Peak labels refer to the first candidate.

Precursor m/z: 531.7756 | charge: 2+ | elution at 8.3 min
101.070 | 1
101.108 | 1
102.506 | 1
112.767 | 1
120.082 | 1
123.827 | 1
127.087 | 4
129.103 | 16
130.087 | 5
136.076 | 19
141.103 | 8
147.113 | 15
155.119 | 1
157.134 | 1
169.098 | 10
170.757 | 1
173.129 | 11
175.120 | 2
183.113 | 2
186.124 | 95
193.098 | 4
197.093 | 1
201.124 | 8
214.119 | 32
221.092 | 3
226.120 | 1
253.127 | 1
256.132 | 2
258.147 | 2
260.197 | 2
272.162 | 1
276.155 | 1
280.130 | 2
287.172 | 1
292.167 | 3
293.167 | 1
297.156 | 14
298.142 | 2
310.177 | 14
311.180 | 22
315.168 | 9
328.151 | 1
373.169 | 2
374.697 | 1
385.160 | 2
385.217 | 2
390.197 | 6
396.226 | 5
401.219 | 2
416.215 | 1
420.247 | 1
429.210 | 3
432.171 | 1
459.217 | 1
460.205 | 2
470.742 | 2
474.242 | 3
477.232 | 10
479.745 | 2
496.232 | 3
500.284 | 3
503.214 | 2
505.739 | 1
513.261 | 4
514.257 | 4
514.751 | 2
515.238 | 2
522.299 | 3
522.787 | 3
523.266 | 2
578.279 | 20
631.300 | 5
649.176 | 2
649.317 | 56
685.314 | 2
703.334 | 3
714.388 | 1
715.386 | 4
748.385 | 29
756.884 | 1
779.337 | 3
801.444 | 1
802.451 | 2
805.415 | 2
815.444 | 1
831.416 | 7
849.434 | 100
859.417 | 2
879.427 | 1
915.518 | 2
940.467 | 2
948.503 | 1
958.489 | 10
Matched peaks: 147.113 -> y(1), 276.155 -> y(2), 390.197 -> y(3), 477.232 -> y(4), 578.279 -> y(5), 649.317 -> y(6), 748.385 -> y(7), 374.697 -> y(7)^2, 849.434 -> y(8), 948.503 -> y(9), 214.119 -> b(2), 315.168 -> b(3), 129.103 -> y(1)-H2O, 130.087 -> y(1)-NH3, 258.147 -> y(2)-H2O, 373.169 -> y(3)-NH3, 459.217 -> y(4)-H2O, 460.205 -> y(4)-NH3, 631.300 -> y(6)-H2O, 831.416 -> y(8)-H2O, 416.215 -> y(8)-H2O^2, 197.093 -> b(2)-NH3, 297.156 -> b(3)-H2O, 298.142 -> b(3)-NH3, 396.226 -> b(4)-H2O, 186.124 -> a(2), 287.172 -> a(3), 523.266 -> precursor-NH3^2, 173.129 -> int VT-CO, 183.113 -> int VT-H2O, 201.124 -> int VT, 272.162 -> int TVA, 432.171 -> int TSNE, 101.108 -> immonium K
Ranking:
#1 NVTVATSNEK | 0.99
Elemental formula: C43H75N13O18; Theoretical neutral mass: 1061.5353 Da; Precursor error: +1.3 ppm; Explained intensity: 71%; Cleavages seen: 9 of 9; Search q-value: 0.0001; Residues whose order the peaks leave open: none

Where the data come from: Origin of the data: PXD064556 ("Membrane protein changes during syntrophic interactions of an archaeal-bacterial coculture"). Species in the dataset: Nitratidesulfovibrio vulgaris str. Hildenborough and Methanococcus maripaludis S2. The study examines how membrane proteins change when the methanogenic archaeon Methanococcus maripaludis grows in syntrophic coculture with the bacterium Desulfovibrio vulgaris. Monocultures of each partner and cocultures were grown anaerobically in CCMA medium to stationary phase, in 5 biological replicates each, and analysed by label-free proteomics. The protein sample was treated with trypsin for digestion. Measured on Orbitrap Exploris 480 (HCD).